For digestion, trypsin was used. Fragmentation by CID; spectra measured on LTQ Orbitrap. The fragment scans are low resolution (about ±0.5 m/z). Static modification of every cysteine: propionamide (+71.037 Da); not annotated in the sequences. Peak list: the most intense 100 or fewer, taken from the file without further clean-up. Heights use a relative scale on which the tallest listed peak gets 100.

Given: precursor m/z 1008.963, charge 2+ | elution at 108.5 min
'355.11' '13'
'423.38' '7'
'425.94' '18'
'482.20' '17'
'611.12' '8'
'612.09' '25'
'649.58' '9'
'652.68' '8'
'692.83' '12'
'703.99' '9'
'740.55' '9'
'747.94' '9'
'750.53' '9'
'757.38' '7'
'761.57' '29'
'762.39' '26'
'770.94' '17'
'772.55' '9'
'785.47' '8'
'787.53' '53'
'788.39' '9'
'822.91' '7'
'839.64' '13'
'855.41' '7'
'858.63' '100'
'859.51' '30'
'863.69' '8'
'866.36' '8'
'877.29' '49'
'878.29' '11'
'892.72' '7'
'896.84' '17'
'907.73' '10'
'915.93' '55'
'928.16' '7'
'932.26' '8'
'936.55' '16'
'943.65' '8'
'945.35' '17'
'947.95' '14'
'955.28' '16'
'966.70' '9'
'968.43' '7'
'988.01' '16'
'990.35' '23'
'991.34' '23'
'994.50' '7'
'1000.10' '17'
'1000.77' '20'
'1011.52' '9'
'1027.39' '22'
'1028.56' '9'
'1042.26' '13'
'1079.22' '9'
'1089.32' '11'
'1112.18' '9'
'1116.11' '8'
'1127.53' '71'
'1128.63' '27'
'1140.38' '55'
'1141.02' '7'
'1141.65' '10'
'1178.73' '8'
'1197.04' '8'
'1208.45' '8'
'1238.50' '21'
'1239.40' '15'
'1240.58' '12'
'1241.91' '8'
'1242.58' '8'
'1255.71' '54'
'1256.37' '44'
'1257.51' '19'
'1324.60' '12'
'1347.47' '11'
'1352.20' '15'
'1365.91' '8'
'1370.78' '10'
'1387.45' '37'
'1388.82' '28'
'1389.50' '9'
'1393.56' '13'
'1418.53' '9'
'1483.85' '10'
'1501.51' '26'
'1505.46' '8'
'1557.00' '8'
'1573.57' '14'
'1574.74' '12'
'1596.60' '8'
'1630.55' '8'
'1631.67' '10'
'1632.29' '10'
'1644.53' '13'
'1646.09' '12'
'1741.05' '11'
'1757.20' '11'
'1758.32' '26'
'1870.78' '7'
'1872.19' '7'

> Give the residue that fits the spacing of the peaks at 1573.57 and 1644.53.
Peak-to-peak difference 70.96; matches alanine (A), residue mass 71.04.

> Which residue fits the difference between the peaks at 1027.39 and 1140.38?
Here the gap is 112.99, a match for leucine or isoleucine (L/I) with its residue mass of 113.08.

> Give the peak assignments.
877.29 y7
990.35 y8 +I
1127.53 y9 +H
1256.37 y10 +E
1387.45 y11 +M
1573.57 y12 +W
787.53 y12++
1644.53 y13 +A
822.91 y13++
858.63 y14++ +A
915.93 y15++ +D
1027.39 b9
1140.38 b10 +I
1255.71 b11 +D
1870.78 b16
355.11 b4-H2O
612.09 b6-H2O
1000.10 p-H2O++
878.29 y7 iso1
1028.56 b9 iso1
1128.63 y9 iso1
1257.51 y10 iso1
1574.74 y12 iso1

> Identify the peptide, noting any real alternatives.
SVDAAWMEHIDNMEQLK - 99%

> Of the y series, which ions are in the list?
y7, y8, y9, y10, y11, y12, y13, y14 and y15.